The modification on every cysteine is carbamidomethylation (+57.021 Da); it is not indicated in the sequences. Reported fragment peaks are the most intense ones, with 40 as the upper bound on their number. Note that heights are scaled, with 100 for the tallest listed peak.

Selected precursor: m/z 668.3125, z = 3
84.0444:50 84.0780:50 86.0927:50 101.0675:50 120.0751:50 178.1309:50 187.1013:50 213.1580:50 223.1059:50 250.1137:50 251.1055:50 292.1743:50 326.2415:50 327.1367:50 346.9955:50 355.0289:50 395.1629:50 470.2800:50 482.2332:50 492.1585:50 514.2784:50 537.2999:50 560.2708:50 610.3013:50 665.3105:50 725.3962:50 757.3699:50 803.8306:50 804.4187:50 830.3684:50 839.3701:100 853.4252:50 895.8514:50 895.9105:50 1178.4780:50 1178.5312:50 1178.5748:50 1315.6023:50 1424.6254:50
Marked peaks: 610.3013 -> y5, 757.3699 -> y6 +F, 1178.5312 -> y9 +EEY, 1315.6023 -> y10 +H, 803.8306 -> y12²⁺ +CM, 213.1580 -> b2 +VL, 326.2415 -> b3 +I, 84.0444 -> immonium E-H2O
Potential peptides:
#1 VLIACMHEEYFSYANR | probable
Theoretical neutral mass: 2001.9077 Da; Precursor error: +4.0 ppm; Share of listed intensity explained: 20%; Backbone bonds with an ion: 7 of 15; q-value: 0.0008; From protein: Histidine--tRNA ligase (hisS, P56455)

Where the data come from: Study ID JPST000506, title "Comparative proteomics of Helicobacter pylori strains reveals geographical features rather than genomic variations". Proteolytic enzyme: trypsin.